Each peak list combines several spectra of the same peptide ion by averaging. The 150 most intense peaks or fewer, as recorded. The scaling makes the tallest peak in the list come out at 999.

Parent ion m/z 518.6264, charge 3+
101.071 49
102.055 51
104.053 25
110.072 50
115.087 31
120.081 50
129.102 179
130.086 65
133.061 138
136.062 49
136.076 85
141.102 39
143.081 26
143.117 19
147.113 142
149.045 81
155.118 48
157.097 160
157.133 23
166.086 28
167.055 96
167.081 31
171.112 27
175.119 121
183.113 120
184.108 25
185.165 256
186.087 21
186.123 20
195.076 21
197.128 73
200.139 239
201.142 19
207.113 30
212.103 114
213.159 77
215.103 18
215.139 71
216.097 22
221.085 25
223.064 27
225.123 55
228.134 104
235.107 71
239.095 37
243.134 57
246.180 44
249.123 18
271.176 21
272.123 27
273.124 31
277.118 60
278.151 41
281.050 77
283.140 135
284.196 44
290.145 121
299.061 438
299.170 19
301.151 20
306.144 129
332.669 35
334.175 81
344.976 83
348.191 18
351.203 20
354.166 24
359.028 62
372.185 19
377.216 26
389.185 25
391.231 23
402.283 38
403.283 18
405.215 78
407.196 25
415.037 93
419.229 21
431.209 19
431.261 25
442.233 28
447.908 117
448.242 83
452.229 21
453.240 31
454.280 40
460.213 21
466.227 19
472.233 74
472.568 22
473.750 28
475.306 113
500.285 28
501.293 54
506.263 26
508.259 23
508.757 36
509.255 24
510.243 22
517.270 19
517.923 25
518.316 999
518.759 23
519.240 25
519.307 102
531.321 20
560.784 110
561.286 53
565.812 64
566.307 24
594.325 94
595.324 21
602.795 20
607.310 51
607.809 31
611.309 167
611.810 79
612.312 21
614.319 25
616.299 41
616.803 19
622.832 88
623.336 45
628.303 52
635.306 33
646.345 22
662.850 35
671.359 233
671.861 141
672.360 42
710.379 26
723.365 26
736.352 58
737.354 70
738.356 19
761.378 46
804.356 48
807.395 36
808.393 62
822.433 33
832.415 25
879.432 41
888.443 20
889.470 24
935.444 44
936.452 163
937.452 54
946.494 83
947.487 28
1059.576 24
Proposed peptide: IVPNALGKDDEVRK (0.99)
Theoretical neutral mass: 1552.8573 Da
Protein: Formate acetyltransferase 1 (pflB, P09373)
Taxon: Escherichia coli
Order not fixed by the main ion series: I1-V2, V12-R13
Ions assigned: [(185.17, "a2"), (671.36, "y12++"), (129.10, "y1-H2O"), (147.11, "y1"), (671.86, "y12++ 13C"), (447.91, "y12+++"), (622.83, "y11++"), (946.49, "y8"), (448.24, "y12+++ 13C"), (213.16, "b2"), (130.09, "y1-NH3"), (565.81, "y10++"), (102.06, "Imm-E"), (761.38, "y6"), (623.34, "y11++ 13C"), (672.36, "y12++ 13C2"), (402.28, "y3"), (662.85, "y12-NH3++"), (473.75, "y8++"), (947.49, "y8 13C"), (614.32, "y11-NH3++"), (566.31, "y10++ 13C"), (1059.58, "y9"), (889.47, "y7"), (646.35, "y5"), (531.32, "y4"), (372.19, "y6-H2O++"), (403.28, "y3 13C")]

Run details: The sample material stems from Escherichia coli. Note that fragmentation was by HCD.